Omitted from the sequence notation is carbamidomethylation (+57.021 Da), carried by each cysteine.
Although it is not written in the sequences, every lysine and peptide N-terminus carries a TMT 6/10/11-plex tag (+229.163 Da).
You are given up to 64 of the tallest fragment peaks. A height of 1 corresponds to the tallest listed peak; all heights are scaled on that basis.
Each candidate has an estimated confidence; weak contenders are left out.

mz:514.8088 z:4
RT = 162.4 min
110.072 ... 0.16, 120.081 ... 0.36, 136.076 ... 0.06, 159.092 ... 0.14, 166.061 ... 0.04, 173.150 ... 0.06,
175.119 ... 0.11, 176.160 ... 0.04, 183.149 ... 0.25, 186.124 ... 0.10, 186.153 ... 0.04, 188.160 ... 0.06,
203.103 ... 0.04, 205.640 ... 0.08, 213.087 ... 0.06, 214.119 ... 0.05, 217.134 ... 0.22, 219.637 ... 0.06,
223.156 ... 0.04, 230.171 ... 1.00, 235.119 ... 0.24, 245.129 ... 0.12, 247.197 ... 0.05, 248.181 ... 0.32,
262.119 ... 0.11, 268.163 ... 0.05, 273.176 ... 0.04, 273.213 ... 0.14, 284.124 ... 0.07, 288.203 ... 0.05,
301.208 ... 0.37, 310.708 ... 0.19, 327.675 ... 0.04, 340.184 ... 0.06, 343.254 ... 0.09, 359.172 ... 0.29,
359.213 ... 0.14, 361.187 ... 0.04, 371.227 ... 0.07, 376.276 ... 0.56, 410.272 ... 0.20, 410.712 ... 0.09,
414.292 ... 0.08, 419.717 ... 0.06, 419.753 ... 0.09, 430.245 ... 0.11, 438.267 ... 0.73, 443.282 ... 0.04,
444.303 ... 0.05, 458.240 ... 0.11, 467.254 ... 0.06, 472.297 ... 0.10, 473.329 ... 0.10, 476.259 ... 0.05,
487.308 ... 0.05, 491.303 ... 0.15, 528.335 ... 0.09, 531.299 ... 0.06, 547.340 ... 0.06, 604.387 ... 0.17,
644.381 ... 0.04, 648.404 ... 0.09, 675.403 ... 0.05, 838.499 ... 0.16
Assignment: AHPLPFNVIPHIDK (secure)
Modified residues: only the fixed ones | Formula: C92[13C]8H156N22[15N]2O22 | Intensity explained: 55% | Observed mass: 2055.206 Da | Order not shown by the fragments: P5-I9
Marked peaks:
- 376.276: y1
- 491.303: y2
- 604.387: y3
- 371.227: y4++
- 838.499: y5
- 419.753: y5++
- 301.208: b1
- 438.267: b2
- 219.637: b2++
- 268.163: b3++
- 648.404: b4
- 273.213: a1
- 410.272: a2
- 359.172: int(PFN)
- 361.187: int(FNV)
- 458.240: int(PFNV)
- 110.072: immonium H
- 120.081: immonium F
- 230.171: tag ion

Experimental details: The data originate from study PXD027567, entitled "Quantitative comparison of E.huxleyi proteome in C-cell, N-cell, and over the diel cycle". Material from Emiliania huxleyi was analysed. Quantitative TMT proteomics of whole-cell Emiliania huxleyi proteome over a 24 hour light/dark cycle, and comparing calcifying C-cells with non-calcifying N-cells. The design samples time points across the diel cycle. Digestion protease: trypsin. Setup: Q Exactive HF, HCD.